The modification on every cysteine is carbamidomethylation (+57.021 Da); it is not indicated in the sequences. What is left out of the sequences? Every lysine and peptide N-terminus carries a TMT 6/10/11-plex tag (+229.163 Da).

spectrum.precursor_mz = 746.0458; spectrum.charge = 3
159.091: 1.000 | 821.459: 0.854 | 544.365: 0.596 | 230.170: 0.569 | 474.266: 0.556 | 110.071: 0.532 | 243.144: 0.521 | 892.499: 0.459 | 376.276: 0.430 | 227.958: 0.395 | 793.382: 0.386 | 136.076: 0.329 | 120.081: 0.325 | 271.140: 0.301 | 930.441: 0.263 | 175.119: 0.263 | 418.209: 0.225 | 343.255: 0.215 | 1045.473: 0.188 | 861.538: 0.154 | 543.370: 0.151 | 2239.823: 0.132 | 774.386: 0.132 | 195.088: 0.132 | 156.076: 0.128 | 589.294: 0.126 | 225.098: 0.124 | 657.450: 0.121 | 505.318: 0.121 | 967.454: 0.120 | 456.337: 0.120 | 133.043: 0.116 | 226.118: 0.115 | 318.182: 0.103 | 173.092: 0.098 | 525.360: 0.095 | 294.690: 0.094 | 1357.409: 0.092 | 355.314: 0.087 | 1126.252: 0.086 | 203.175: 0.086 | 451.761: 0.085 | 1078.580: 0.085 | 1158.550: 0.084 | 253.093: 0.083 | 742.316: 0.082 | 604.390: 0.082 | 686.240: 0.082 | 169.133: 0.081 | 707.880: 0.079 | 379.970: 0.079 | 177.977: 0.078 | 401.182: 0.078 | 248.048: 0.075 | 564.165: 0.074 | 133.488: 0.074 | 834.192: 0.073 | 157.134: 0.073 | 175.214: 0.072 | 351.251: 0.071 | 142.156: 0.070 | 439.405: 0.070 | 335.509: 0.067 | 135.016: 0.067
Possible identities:
#1 LLSYDAWIDHGFDGLER	0.99
PTMs: only the fixed ones; Formula: C100[13C]4H151N24[15N]O30; Calculated monoisotopic mass: 2235.1163 Da; Share of listed intensity explained: 55%; Backbone bonds with an ion: 12 of 16; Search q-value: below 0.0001; Protein match: Dynein axonemal assembly factor 5 (Dnaaf5, Q8INF7); Location: 407-423; Organism: Drosophila melanogaster; Observed mass: 2235.116 Da; Stretches of unproven order: Y4-D5, G11-F12, G14-E16
Marked peaks: 110.07 (immonium H) | 120.08 (immonium F) | 136.08 (immonium Y) | 159.09 (immonium W) | 175.12 (y1) | 195.09 (internal-HG) | 225.10 (internal-DH-28) | 230.17 (cleaved tag) | 253.09 (internal-DH) | 343.26 (b1) | 456.34 (b2) | 474.27 (y4) | 525.36 (b3-18) | 543.37 (b3) | 589.29 (y5) | 793.38 (y7) | 821.46 (b5) | 892.50 (b6) | 930.44 (y8) | 1045.47 (y9) | 1078.58 (b7) | 1158.55 (y10)

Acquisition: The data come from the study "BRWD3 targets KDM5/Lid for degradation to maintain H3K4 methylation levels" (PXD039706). Derived from Drosophila melanogaster. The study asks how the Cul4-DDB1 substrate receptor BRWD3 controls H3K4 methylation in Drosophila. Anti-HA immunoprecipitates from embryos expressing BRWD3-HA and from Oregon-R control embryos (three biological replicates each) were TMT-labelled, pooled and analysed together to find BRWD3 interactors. 18-24 h embryos lysed in NP40 buffer; anti-HA magnetic bead IP; methanol/chloroform precipitation, trypsin digestion, TMT10plex labelling, pooled; MudPIT (C18/SCX) nanoLC-MS/MS with data-dependent HCD on Orbitrap. Conditions of this sample: material: embryos; time: 18-24 h after egg laying; extract: anti-HA immunoprecipitation; mixed conditions: BRWD3-HA IP and Oregon-R control IP, 3 replicates each. Digestion protease: trypsin. Acquisition: HCD on Orbitrap Fusion.